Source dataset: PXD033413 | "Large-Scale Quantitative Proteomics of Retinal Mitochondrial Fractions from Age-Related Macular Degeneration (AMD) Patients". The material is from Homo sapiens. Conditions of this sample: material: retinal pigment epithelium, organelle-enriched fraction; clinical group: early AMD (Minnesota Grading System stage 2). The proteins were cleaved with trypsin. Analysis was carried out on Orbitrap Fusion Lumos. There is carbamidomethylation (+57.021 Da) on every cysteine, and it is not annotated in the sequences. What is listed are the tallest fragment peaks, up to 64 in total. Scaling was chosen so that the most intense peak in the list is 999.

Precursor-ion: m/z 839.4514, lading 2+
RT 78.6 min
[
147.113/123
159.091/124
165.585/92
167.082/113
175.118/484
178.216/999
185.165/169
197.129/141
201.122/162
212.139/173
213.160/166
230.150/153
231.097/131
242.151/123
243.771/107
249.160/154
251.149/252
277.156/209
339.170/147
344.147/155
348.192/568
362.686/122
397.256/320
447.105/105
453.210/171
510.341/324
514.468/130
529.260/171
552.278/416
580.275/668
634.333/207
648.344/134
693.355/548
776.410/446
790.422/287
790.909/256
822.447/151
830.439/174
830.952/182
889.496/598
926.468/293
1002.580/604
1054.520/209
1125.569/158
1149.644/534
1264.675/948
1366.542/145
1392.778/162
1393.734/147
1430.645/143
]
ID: PSTKDFLLQQTMLR
Confidence: near certain
Not ruled out: none close
Modifications: none | Monoisotopic mass: 1676.8920 Da | Intensity explained: 34% | Bonds covered: 8 of 13 | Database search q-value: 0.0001 | Source protein: Lactoylglutathione lyase (GLO1, Q04760)
Fragment annotation: 175.118 y1, 648.344 y5, 776.410 y6, 889.496 y7, 1002.580 y8, 1149.644 y9, 1264.675 y10, 1392.778 y11, 529.260 b5, 167.082 b2-18, 830.439 precursor-18^2, 830.952 precursor-17^2